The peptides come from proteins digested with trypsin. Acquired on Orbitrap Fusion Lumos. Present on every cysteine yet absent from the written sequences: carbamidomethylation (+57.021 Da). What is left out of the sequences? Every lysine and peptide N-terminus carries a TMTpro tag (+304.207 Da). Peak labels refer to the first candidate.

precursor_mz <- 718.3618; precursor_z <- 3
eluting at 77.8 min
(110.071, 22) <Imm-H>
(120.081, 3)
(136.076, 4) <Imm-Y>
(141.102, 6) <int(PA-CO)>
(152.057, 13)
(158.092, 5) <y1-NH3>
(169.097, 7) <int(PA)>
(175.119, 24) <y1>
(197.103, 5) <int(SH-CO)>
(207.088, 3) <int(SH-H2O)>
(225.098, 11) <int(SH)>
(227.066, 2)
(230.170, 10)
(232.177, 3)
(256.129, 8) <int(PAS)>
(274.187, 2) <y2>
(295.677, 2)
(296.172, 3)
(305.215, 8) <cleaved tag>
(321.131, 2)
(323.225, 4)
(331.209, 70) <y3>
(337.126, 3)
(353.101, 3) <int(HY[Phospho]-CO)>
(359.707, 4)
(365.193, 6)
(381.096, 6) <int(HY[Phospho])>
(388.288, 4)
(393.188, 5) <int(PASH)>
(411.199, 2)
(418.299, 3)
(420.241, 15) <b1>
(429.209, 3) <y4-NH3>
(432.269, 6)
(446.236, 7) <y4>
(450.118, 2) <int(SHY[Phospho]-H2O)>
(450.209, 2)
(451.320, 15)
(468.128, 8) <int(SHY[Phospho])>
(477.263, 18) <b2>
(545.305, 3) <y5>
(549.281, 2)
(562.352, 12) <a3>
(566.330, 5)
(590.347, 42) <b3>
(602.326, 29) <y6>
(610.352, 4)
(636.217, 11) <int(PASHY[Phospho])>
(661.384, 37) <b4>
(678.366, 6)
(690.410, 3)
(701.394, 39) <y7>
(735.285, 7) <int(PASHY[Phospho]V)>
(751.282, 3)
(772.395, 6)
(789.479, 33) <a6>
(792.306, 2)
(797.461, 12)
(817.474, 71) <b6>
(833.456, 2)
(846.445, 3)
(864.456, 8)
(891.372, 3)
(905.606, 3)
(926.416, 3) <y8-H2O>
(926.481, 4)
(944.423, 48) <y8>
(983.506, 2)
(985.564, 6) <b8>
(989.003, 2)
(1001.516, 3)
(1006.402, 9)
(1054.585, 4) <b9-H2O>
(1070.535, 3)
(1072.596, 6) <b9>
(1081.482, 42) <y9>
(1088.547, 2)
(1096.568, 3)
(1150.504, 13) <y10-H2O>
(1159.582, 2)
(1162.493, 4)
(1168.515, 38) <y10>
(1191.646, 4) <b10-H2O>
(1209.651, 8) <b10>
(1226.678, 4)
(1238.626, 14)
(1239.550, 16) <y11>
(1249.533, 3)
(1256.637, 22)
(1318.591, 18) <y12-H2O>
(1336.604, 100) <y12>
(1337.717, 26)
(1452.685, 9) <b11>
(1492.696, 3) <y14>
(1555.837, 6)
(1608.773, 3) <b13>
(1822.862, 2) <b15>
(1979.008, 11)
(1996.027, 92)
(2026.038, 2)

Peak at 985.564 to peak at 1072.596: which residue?
That is a gap of 87.032, so it matches serine (S) (residue mass 87.032).

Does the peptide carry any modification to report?
Yes; phosphorylation on Y11.

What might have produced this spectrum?
DGLAGVPASHY[Phospho]VGVDGVR (confidence 0.98)